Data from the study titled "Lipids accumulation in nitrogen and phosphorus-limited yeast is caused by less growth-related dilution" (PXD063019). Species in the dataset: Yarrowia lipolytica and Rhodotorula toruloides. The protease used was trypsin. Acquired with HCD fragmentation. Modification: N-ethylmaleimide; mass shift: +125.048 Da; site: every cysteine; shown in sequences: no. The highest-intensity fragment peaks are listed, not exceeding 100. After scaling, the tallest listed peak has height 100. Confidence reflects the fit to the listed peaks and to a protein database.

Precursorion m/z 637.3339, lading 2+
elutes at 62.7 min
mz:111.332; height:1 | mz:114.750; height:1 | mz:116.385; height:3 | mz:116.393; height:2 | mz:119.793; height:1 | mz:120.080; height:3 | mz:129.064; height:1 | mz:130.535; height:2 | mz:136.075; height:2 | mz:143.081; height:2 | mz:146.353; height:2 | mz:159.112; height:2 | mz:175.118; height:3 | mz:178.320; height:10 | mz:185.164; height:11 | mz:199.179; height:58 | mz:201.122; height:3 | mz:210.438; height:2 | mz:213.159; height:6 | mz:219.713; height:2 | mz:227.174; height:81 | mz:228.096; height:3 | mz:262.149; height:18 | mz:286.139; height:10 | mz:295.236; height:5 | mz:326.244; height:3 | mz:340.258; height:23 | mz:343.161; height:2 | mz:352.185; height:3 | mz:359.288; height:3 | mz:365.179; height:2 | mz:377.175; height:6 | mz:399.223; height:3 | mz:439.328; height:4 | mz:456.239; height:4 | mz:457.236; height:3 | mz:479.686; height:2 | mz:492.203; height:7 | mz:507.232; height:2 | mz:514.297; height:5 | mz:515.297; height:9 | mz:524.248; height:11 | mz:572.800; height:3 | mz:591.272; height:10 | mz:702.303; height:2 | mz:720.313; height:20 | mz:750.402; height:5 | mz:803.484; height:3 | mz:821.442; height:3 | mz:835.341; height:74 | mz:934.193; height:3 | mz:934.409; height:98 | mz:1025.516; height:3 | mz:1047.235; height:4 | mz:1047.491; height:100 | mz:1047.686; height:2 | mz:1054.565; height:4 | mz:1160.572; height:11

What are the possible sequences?
1. ILIVDEVDDSR (confident)

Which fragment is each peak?
175.118 -> y1 | 262.149 -> y2 | 377.175 -> y3 | 492.203 -> y4 | 591.272 -> y5 | 720.313 -> y6 | 835.341 -> y7 | 934.409 -> y8 | 1047.491 -> y9 | 524.248 -> y9^2 | 1160.572 -> y10 | 227.174 -> b2 | 340.258 -> b3 | 439.328 -> b4 | 702.303 -> y6-18 | 199.179 -> a2 | 185.164 -> internal IV-28 | 213.159 -> internal IV | 326.244 -> internal LIV

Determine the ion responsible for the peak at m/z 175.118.
That's y1 at m/z 175.118, in other words the last residue (R), charge 1+.

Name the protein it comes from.
Xanthine phosphoribosyltransferase (Rt10032_c01g0081, A0A511K9B5, Rhodotorula toruloides), residues 126 to 136 (not unique: other genes encoding it, 3).

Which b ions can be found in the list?
b2, b3 and b4.

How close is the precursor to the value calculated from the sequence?
Computed m/z 637.3353, giving -2.3 ppm error.